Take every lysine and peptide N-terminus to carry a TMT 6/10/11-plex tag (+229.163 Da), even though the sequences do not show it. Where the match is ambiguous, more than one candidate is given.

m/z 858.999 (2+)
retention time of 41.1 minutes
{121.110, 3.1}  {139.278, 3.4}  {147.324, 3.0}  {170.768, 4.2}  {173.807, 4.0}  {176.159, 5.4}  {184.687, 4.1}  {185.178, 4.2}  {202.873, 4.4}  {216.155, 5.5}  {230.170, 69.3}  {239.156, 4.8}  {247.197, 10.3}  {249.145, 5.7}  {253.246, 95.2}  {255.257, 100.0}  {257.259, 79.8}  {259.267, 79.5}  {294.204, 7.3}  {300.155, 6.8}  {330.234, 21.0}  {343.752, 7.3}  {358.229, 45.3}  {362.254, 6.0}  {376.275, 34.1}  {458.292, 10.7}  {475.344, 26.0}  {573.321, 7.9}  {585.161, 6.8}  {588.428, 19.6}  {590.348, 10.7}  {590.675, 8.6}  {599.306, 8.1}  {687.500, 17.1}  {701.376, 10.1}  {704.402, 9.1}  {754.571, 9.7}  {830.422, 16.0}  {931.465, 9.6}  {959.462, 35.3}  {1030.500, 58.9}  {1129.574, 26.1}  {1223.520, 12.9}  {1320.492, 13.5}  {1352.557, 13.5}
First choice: QQSQEEAVIVK
Estimated probability: 99%
Calculated mass: 1715.9823 Da; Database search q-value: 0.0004; From protein: Cupin type-1 domain-containing protein (KIW84_056028, A0A9D4X1R0); Position in protein: 216-226
Peaks accounted for: cleaved tag (230.170), internal EAV (300.155), a1 (330.234), b1 (358.229), y1 (376.275), a2 (458.292), y2 (475.344), b3 (573.321), y3 (588.428), y4 (687.500), b4 (701.376), b5 (830.422), a6 (931.465), b6 (959.462), b7 (1030.500), b8 (1129.574)

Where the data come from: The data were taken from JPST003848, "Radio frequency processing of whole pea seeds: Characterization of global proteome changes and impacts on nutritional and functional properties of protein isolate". The sample was obtained from Lathyrus oleraceus subsp. oleraceus. The sample: material: seed protein isolate. The protease used was trypsin. MS used: Q Exactive.